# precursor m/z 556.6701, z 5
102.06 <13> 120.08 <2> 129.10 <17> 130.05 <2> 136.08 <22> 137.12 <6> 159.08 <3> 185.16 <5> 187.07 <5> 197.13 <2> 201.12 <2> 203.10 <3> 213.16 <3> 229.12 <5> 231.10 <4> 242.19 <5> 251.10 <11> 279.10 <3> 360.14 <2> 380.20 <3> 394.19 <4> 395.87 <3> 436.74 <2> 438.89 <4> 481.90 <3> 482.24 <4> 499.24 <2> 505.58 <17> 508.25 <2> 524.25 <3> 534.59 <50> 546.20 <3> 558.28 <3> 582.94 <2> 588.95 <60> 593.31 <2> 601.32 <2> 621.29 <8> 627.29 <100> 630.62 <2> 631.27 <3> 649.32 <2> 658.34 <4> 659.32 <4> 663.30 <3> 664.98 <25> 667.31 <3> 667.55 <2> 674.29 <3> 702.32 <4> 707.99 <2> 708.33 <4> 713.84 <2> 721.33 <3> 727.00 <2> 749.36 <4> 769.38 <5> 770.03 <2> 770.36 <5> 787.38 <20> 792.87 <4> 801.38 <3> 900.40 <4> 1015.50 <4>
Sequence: LKTEEGEIDYSAEEGENRREATPR (99%)
PTMs: none | Chemical formula: C114H183N35O46 | Calculated monoisotopic mass: 2778.3056 Da | Cleavages seen: 12 of 23 | Protein: Heterogeneous nuclear ribonucleoprotein L-like (HNRNPLL, Q8WVV9) | Observed mass: 2778.314 Da
Peak assignments: 593.31 [y10++], 395.87 [y10+++], 438.89 [y11+++], 481.90 [y12+++], 505.58 [y13+++], 801.38 [y14++], 534.59 [y14+++], 588.95 [y15+++], 627.29 [y16+++], 664.98 [y17+++], 707.99 [y18+++], 727.00 [y19+++], 770.03 [y20+++], 242.19 [b2], 601.32 [b5], 658.34 [b6], 787.38 [b7], 394.19 [b7++], 1015.50 [b9], 508.25 [b9++], 649.32 [y11-NH3++], 713.84 [y12-NH3++], 749.36 [y13-NH3++], 792.87 [y14-NH3++], 769.38 [b7-H2O], 770.36 [b7-NH3], 499.24 [b9-H2O++], 159.08 [SA internal], 187.07 [EG internal], 201.12 [ID-CO internal], 203.10 [TE-CO internal], 229.12 [ID internal], 231.10 [TE internal], 251.10 [YS internal], 279.10 [DY internal], 360.14 [TEE internal], 102.06 [Imm-E], 136.08 [Imm-Y], 482.24 [y12+++ isotope]

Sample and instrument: The sample was obtained from Homo sapiens. Recorded for this sample: material: prostate tissue (FFPE radical prostatectomy); extract: whole cell protein extract, SAX fractionated; method: Super-SILAC spike-in reference, Q Exactive. Proteolysis: trypsin. The method of fragmentation was HCD.